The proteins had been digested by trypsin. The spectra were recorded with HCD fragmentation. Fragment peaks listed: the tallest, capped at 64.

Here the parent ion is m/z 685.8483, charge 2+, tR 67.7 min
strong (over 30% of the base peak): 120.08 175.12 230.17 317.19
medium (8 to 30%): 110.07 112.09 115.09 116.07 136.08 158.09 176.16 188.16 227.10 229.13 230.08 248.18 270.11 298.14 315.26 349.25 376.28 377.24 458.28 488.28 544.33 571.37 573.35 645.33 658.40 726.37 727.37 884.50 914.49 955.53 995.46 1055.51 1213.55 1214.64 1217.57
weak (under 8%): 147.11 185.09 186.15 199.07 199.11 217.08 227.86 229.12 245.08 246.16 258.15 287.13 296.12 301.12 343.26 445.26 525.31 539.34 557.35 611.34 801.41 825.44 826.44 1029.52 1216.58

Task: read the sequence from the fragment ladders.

The uncharged mass of the precursor at m/z 685.8483 (2+) is 1369.682 Da.

y ladder, starting at 19.018 for water plus a proton, read from the C-terminus:
y1 175.12: +156.10 = R
y2 246.16: +71.04 = A
y3 317.19: +71.03 = A
y 645.33: +328.14 = a gap of unknown composition
Final y -> MH+: 725.36 = a gap of unknown composition

b ladder as read from the N-terminus, with a proton (1.007) as the base:
b1 377.24: +376.23 = F with the terminal +229.16
b3 611.34: +234.10 = a gap that may be A + Y, or F + S, or H + P (this step gives no order)
b4 726.37: +115.03 = D
b5 825.44: +99.07 = V

Joining the ladders at b 825.44 and y 317.19: 229.07 = a gap that may be D + N (this step gives no order)

Putting the steps together: [+229.1629]-F{234.10}DV{229.07}AAR. This is not a full sequence.

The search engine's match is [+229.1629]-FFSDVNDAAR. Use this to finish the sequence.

FS accounts for the 234.10 gap (calc. 234.100).
ND accounts for the 229.07 gap (calc. 229.070).
The whole peptide comes to 1369.683 Da, against 1369.682 measured.

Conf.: near certain
Fragment annotation:
230.17 cleaved tag
175.12 y1
317.19 y3
120.08 imm F
726.37 b4
158.09 y1-NH3
645.33 y6
377.24 b1
112.09 imm R-NH3
349.25 a1
229.13 y2-NH3
301.12 int(NDA)
825.44 b5
611.34 b3
246.16 y2